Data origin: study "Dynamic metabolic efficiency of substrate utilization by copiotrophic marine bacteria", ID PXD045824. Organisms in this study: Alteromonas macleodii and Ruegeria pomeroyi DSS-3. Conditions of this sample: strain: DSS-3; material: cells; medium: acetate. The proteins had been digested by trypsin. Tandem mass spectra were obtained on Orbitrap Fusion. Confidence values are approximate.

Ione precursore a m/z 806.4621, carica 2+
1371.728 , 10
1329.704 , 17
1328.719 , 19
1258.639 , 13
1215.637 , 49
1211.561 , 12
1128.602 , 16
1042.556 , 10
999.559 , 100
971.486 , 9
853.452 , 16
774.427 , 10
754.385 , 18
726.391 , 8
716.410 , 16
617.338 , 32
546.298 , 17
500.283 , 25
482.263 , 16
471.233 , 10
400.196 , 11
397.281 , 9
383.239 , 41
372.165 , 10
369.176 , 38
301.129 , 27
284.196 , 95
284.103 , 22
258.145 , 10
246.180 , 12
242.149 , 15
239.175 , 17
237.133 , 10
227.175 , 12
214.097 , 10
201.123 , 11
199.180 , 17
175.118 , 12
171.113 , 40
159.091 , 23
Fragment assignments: 246.18 y2 +VK, 383.24 y3 +H, 546.30 y4 +Y, 617.34 y5 +A, 716.41 y6 +V, 999.56 y9 +PSV, 500.28 y9++, 1128.60 y10 +E, 1215.64 y11 +S, 1328.72 y12 +L, 171.11 b2 +GI, 284.20 b3 +I, 397.28 b4 +L, 199.18 internal-II-CO, 201.12 internal-LS, 227.18 internal-II, 237.13 internal-HV, 301.13 internal-YH, 372.17 internal-AYH, 400.20 internal-YHV, 471.23 internal-VAYH
Assignment: GIILSEPSVVAYHVK (0.99)
Calculated monoisotopic mass: 1610.9032 Da
Intensity explained: 67%
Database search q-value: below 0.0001
From protein: Cell shape-determining protein MreB (mreB, Q5LWC2)